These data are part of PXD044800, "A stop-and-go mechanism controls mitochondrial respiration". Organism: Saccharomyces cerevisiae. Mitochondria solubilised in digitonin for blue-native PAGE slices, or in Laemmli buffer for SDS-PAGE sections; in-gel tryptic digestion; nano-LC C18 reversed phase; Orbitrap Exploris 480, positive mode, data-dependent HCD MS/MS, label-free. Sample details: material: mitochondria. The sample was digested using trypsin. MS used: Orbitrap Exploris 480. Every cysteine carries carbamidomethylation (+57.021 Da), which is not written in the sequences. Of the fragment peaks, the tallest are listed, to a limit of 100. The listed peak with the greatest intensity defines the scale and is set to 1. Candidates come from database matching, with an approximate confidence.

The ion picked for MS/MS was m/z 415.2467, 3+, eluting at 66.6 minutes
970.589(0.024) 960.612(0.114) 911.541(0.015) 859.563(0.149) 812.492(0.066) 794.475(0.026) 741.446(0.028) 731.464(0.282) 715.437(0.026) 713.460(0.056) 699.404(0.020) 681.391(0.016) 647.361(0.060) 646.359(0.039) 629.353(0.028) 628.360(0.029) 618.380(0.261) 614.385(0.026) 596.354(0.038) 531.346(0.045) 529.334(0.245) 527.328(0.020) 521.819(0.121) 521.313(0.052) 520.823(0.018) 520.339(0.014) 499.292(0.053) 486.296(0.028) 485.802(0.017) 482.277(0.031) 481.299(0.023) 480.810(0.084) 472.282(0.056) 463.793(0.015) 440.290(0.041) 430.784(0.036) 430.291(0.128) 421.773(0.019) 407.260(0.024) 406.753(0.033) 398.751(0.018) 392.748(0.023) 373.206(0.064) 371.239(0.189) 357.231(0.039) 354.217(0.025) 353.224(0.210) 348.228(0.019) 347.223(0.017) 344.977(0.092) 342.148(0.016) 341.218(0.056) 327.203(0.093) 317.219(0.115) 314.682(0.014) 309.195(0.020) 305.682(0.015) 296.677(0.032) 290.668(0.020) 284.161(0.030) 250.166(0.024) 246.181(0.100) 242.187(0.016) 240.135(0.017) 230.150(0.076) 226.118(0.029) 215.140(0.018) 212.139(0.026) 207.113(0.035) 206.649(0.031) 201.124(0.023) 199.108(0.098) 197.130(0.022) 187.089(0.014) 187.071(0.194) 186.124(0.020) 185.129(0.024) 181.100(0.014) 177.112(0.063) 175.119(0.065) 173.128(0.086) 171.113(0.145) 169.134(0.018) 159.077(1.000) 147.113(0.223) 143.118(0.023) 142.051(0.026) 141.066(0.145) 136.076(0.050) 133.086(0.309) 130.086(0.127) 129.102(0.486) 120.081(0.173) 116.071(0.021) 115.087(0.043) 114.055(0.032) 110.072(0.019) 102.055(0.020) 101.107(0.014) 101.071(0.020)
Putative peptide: DAPTKISTLAVK (secure, 99%)
Mods: none; Elemental formula: C55H98N14O18; Calculated monoisotopic mass: 1242.7184 Da; Explained intensity: 63%; Bonds covered: 9 of 11; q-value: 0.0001; Measured neutral mass: 1242.718 Da; Order not fixed by the main ion series: D1-A2, T8-L9
Peak identities: 101.107 = imm(K) | 129.102 = y1-H2O | 130.086 = y1-NH3 | 143.118 = internal AV-CO | 147.113 = y1 | 159.077 = a2 | 171.113 = internal AV | 173.128 = internal IS-CO | 185.129 = internal LA | 187.071 = b2 | 197.130 = internal TL-H2O | 199.108 = internal PT | 201.124 = internal IS | 212.139 = internal TK-H2O | 215.140 = internal TL | 230.150 = internal TK | 246.181 = y2 | 309.195 = internal PTK-H2O | 317.219 = y3 | 327.203 = internal PTK | 353.224 = y10+++ | 357.231 = y7-H2O++ | 373.206 = internal STLA | 421.773 = y8-NH3++ | 430.291 = y8++ | 440.290 = internal PTKI | 480.810 = y9++ | 520.339 = y10-H2O++ | 520.823 = y10-NH3++ | 529.334 = y10++ | 531.346 = y5 | 618.380 = y6 | 713.460 = y7-H2O | 731.464 = y7 | 859.563 = y8 | 960.612 = y9
Looks chimeric with: KLQEFPQPVR [z=3] - 175.119 = y1 | 242.187 = b2 | 371.239 = y3 | 499.292 = b4 | 596.354 = y5 | 646.359 = b5